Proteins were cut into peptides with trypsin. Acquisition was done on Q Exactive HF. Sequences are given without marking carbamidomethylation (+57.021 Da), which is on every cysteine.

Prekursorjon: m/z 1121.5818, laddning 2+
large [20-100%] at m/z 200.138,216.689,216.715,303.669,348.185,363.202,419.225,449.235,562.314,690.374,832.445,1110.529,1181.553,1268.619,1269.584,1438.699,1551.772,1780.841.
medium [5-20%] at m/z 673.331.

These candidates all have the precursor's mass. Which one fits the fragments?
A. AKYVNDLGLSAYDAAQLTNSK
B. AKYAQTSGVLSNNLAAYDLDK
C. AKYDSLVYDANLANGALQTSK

Answer A: AKYVNDLGLSAYDAAQLTNSK. Ion matches (b and y): 12 for A, 2 for B and 2 for C.

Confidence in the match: highly likely, 90%
Peak labels: 200.138 b2 | 348.185 y3 | 363.202 b3 | 449.235 y4 | 562.314 y5 | 673.331 b6-H2O | 690.374 y6 | 832.445 y8 | 1110.529 y10 | 1181.553 y11 | 1268.619 y12 | 1438.699 y14 | 1551.772 y15 | 1780.841 y17